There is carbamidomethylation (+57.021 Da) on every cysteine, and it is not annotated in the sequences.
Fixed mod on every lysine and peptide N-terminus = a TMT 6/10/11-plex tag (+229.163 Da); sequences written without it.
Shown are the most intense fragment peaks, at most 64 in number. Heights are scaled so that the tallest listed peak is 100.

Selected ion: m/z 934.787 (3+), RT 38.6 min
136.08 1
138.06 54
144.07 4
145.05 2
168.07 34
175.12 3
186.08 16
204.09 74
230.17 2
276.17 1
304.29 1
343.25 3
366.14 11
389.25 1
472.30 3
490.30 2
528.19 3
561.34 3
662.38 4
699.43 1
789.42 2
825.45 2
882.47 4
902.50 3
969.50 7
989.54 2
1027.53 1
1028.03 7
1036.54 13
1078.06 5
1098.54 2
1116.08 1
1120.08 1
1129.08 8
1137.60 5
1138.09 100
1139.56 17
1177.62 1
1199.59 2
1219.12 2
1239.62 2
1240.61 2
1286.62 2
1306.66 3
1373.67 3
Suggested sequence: LEN(+730.26)LSSTESGYTATLTR - very likely
Chemical formula: C113[13C]4H193N24[15N]O53; Cleavages seen: 15 of 16; Species: Rattus norvegicus; Observed mass: 2801.339 Da; Residues whose order the peaks leave open: N3-L4
Peak identities:
136.08: imm(Y)
138.06: HexNAc fragment oxonium
144.07: HexNAc fragment oxonium
168.07: HexNAc-2H2O oxonium
175.12: y1
186.08: HexNAc-H2O oxonium
204.09: HexNAc oxonium
230.17: intact tag
276.17: y2
343.25: b1
366.14: HexHexNAc oxonium
389.25: y3
472.30: b2
490.30: y4
528.19: Hex2HexNAc oxonium
561.34: y5
662.38: y6
699.43: b4
825.45: y7
882.47: y8
969.50: y9
1036.54: Y0(2+)
1098.54: y10
1138.09: Y1(2+)
1199.59: y11
1239.62: Y2(2+)
1286.62: y12
1373.67: y13

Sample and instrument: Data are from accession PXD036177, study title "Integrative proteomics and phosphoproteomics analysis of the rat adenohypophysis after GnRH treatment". The sample analysed here came from Rattus norvegicus. Sample conditions: material: adenohypophysis; multiplexed conditions: negative control and GnRH (gonadorelin) treated. Protein cleavage by trypsin. Tandem mass spectra were obtained on Q Exactive HF by means of HCD fragmentation.